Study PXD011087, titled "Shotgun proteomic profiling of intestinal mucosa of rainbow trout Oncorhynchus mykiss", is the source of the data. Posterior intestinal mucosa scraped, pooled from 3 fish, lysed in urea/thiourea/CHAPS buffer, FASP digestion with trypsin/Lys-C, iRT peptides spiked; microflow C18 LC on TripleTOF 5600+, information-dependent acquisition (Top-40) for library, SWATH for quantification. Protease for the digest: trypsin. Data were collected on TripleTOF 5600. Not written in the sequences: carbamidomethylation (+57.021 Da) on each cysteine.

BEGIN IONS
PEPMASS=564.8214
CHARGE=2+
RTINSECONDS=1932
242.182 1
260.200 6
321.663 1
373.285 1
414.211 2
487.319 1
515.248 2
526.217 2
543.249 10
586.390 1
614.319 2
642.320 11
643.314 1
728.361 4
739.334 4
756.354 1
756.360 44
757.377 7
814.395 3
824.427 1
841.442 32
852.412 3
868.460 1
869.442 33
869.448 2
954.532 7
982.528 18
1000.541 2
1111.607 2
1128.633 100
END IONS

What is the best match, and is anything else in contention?
#1 REQEVNLLK | 0.99

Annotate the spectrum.
y2	260.20
b5^2+	321.66
y3	373.29
b3	414.21
y4	487.32
b4-NH3	526.22
b4	543.25
y5	586.39
b5	642.32
b6-NH3	739.33
b6	756.36
b7-NH3	852.41
b7	869.45
y8-H2O	954.53
b8	982.53
parent	1128.63

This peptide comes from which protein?
Myosin heavy chain 11 (LOC110493498, A0A8C7R1N1), residues 1177 to 1185; the same sequence is also encoded elsewhere (other genes: 1).

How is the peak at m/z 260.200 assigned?
m/z 260.200 is labelled y2, which refers to the last 2 residues (LK), charge 1+.

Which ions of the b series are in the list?
b3, b4, b5, b6, b7 and b8.